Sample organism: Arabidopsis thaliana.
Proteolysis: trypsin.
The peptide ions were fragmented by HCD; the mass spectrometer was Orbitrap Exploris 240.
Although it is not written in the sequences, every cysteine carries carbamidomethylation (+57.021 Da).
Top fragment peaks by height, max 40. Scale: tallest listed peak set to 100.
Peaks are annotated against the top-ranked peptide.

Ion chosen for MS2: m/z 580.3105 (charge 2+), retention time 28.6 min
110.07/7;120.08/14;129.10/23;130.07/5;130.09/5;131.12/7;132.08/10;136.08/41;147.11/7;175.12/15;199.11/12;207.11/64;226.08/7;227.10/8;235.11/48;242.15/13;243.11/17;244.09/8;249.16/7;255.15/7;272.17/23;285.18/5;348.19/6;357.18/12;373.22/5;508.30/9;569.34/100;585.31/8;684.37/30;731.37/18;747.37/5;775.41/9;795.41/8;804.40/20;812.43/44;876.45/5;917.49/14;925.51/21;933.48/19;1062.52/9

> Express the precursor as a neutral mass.
It comes to 1158.606 Da, via (m/z − 1.00728) × 2.

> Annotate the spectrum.
175.12 [y1]; 272.17 [y2]; 373.22 [y3]; 569.34 [y5]; 285.18 [y5^2]; 684.37 [y6]; 812.43 [y7]; 925.51 [y8]; 235.11 [b2]; 348.19 [b3]; 255.15 [y2-17]; 207.11 [a2]; 199.11 [int TP]; 242.15 [int IQ]; 244.09 [int QD]; 357.18 [int IQD]; 136.08 [imm. Y]

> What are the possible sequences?
1. AYIQDPVTPR (prob. 99%)

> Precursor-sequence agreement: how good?
The calculated m/z comes out at 580.3089, for an error of +2.7 ppm.

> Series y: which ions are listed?
y1, y2, y3, y5, y6, y7 and y8.

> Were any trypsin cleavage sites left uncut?
Count: 0.